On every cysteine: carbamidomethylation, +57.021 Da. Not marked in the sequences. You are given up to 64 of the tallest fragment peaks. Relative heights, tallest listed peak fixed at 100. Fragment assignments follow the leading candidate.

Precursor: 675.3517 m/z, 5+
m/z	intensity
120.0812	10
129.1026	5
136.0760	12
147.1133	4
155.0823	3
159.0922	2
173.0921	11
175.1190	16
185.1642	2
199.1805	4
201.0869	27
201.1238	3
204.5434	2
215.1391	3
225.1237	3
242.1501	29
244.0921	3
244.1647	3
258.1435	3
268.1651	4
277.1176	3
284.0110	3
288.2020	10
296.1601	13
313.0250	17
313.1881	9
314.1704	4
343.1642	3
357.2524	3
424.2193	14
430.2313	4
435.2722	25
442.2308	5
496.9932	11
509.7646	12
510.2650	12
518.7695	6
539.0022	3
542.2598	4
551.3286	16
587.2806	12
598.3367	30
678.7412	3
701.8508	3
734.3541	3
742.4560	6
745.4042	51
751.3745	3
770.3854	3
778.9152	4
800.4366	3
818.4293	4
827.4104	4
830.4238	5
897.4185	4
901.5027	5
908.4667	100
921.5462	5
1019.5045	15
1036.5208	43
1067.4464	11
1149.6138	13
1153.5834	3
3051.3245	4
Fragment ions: 908.4667 [y6] | 745.4042 [y5] | 1036.5208 [y7] | 598.3367 [y4] | 242.1501 [internal LQ] | 201.0869 [internal EA] | 435.2722 [y3] | 175.1190 [y1] | 1019.5045 [y7-NH3] | 1149.6138 [y8] | 296.1601 [internal EAL-H2O] | 136.0760 [immonium Y] | 173.0921 [internal EA-CO] | 120.0812 [immonium F] | 288.2020 [y2] | 313.1881 [internal ALQ] | 518.7695 [y7²⁺] | 442.2308 [internal EALQ] | 314.1704 [internal EAL] | 277.1176 [internal FE]
Peptide: RLLM[Oxidation]LYTRKFESTDPREALQYFYFLR [90%]
Chemical formula: C157H238N40O41S; Intensity explained: 65%; Bond coverage: 8 of 25; Protein: Nuclear pore complex protein Nup93 (NUP93, Q8N1F7); Residues: 530-555; Order not fixed by the main ion series: R1-A18

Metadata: This sample is of Homo sapiens origin. Spectra were acquired by HCD fragmentation.